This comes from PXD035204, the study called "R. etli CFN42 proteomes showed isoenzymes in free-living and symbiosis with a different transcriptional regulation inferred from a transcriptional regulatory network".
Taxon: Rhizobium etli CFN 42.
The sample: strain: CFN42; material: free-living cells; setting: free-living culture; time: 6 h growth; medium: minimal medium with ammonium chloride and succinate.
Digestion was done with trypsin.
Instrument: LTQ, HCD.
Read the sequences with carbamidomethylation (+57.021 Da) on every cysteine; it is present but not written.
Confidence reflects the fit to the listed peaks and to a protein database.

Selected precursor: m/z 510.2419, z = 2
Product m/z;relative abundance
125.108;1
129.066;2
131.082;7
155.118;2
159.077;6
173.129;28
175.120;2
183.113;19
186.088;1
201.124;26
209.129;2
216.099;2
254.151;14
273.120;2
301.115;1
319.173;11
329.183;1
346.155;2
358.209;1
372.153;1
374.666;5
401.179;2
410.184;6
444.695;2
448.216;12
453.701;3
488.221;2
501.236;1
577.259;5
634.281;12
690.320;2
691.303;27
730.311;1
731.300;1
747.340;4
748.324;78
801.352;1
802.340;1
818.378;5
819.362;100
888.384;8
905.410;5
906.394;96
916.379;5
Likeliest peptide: ISAGGGQ[Deamidated]EGSR
P(correct): 0.99
Modifications: deamidation on Q7 | Calculated mass: 1018.4680 Da | Error: +1.3 ppm | Cleavages seen: 9 of 10 | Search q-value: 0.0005 | Protein match: Outer membrane protein assembly factor BamA (omp1, Q2K8Y0) | Residues: 471-481 | Precursor neutral mass: 1018.469 Da | Residues whose order the peaks leave open: G9-S10
Ions assigned:
y9: 819.362
y10: 906.394
y8: 748.324
a2: 173.129
y7: 691.303
b2: 201.124
b2-H2O: 183.113
b3-H2O: 254.151
y6: 634.281
y4: 448.216
y3: 319.173
y10-H2O: 888.384
internal SA-CO: 131.082
internal SA: 159.077
y9 2+: 410.184
y8 2+: 374.666
y5: 577.259
y10 2+: 453.701
internal AG: 129.066
y1: 175.120
internal SAG: 216.099
internal SAGG: 273.120
y7 2+: 346.155
y10-H2O 2+: 444.695
y9-H2O 2+: 401.179
y9-H2O: 801.352
b4: 329.183
p-H2O 2+: 501.236
y8-NH3: 731.300
y9-NH3: 802.340
y8-H2O: 730.311
internal GGGQ[Deamidated]: 301.115
internal AGG: 186.088